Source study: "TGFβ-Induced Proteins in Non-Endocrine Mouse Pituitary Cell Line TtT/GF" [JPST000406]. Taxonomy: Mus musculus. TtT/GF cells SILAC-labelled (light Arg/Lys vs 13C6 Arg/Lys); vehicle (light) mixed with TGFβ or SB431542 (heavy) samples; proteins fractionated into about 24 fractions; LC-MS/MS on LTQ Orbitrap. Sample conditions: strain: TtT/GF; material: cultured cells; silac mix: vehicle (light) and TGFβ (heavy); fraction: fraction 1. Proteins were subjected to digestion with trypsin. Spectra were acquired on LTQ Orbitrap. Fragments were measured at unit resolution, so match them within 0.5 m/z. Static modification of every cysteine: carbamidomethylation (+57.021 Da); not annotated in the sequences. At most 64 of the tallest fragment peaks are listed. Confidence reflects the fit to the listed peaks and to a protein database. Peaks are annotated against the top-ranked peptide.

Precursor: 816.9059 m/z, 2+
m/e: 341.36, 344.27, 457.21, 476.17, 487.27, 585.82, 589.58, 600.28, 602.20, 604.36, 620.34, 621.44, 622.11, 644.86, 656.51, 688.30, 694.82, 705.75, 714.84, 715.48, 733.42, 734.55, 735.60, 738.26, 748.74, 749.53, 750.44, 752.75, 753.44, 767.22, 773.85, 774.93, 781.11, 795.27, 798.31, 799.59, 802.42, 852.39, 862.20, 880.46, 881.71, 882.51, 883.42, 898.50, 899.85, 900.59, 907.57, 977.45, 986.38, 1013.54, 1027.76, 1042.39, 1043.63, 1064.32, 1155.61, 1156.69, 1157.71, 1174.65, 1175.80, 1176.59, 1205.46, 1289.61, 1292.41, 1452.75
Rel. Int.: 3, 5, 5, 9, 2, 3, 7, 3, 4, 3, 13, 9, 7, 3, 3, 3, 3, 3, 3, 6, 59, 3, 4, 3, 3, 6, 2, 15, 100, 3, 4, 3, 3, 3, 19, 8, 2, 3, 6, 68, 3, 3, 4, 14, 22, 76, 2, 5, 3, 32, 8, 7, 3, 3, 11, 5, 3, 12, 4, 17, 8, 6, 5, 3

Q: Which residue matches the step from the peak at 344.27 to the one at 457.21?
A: Observed difference: 112.94. Matching residue: leucine or isoleucine (L/I). Residue mass: 113.08.

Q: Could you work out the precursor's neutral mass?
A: 1631.797 Da, where the mass equals 2 times (m/z − 1.00728).

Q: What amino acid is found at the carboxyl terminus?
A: R (arginine).

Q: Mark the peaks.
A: y6 (753.44) | y7 +F (900.59) | y8 +L (1013.54) | y9 +Y (1176.59) | y10 +L (1289.61) | b3 +DEV (344.27) | b4 +L (457.21) | b5 +Y (620.34) | b6 +L (733.42) | b7 +F (880.46) | b8 +P (977.45) | b12 (1452.75) | y7-H2O (882.51) | y7-NH3 (883.42) | b6-H2O (715.48) | b6 isotope (734.55)

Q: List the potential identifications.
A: DEVLYLFPSDLCR(+6.02)
Confidence in the match: 99%

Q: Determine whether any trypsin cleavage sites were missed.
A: Zero.

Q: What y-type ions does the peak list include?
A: y6, y7, y8, y9 and y10.

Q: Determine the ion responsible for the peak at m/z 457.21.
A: The annotation at m/z 457.21 is b4, which stands for the first 4 residues (DEVL), charge 1+.

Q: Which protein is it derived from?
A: Lysosome membrane protein 2 (Scarb2, O35114), residues 263 to 275.